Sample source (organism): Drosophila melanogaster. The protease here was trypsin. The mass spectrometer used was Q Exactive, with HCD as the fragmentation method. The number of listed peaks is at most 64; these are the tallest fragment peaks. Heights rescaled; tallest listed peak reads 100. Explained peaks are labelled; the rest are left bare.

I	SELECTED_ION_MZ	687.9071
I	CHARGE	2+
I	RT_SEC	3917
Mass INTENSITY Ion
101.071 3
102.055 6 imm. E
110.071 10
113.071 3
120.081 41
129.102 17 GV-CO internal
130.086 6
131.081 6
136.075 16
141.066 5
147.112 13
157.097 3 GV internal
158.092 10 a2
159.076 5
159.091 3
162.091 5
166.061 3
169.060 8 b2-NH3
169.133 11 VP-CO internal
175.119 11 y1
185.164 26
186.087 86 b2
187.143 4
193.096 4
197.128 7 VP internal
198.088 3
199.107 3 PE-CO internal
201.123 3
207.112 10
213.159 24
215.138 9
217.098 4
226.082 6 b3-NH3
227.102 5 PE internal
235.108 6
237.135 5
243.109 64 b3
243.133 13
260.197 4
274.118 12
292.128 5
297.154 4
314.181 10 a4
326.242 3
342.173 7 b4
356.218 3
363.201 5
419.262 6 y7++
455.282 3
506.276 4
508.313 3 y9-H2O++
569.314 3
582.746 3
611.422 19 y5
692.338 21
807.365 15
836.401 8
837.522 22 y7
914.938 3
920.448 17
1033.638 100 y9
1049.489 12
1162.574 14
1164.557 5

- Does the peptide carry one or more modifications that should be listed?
  No, there is none to report.

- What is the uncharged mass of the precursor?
  1373.800 Da, found by subtracting 1.00728 from the m/z and multiplying the difference by 2.

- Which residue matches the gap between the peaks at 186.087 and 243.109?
  The two peaks differ by 57.022; this matches glycine (G), residue mass 57.021.

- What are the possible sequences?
  NAGVPVPEPILLR (99%)

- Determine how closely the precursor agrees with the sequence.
  With a calculated m/z of 687.9088, the error comes to -2.5 ppm.

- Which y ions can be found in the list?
  y1, y5, y7 and y9.

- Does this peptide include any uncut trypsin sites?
  None were missed.

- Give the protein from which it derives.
  Serine/threonine-protein kinase RIO1 (RIOK1, Q9VTL5), residues 283 to 295.